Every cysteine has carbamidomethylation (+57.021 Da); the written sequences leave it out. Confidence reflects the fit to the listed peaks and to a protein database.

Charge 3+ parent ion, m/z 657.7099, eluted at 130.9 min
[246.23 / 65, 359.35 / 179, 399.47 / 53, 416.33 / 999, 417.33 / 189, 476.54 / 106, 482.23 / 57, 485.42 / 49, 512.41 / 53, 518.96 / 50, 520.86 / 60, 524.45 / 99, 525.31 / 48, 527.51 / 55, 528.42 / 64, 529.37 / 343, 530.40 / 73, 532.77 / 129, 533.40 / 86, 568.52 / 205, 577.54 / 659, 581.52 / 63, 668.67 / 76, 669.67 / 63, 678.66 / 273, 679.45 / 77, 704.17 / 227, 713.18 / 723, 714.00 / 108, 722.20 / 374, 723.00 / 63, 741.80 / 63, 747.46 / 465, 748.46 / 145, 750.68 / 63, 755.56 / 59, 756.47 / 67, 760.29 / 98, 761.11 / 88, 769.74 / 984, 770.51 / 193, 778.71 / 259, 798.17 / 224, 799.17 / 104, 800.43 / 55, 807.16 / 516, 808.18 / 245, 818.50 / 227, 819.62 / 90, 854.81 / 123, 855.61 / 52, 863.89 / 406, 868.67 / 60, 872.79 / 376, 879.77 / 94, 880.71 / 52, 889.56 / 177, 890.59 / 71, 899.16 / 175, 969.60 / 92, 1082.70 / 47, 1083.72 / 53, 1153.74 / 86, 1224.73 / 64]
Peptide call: NLELERLTLAAMSLGIAR [uncertain, 50%]; NLEIERLTLAAMSLGIAR [uncertain, 50%]
The sequence fits with Ile and with Leu.
Measured neutral mass: 1970.108 Da
Fragment ions (first sequence): 246.23 -> y2, 359.35 -> y3, 416.33 -> y4, 417.33 -> y4 13C, 485.42 -> b8++, 512.41 -> y5-NH3, 529.37 -> y5, 530.40 -> y5 13C, 568.52 -> b10-H2O++, 577.54 -> b10++, 678.66 -> b12++, 713.18 -> b13-H2O++, 722.20 -> b13++, 747.46 -> y7, 748.46 -> y7 13C, 755.56 -> b6, 769.74 -> b14-H2O++, 778.71 -> b14++, 798.17 -> b15-H2O++, 800.43 -> y8-H2O, 807.16 -> b15++, 818.50 -> y8, 819.62 -> y8 13C, 863.89 -> b16++, 868.67 -> b7, 872.79 -> y16++, 889.56 -> y9, 890.59 -> y9 13C, 899.16 -> b17++, 969.60 -> b8, 1082.70 -> b9, 1153.74 -> b10, 1224.73 -> b11

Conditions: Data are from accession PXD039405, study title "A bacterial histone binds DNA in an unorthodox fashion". Experimental condition: organism: Bdellovibrio bacteriovorus; material: cells; extract: sucrose gradient top fraction (soluble cytosolic proteins); method: LTQ Orbitrap Velos, CID, 120 min stepped gradient. Digested with trypsin. Spectra were acquired by CID fragmentation. Fragment m/z values are accurate only to about 0.5.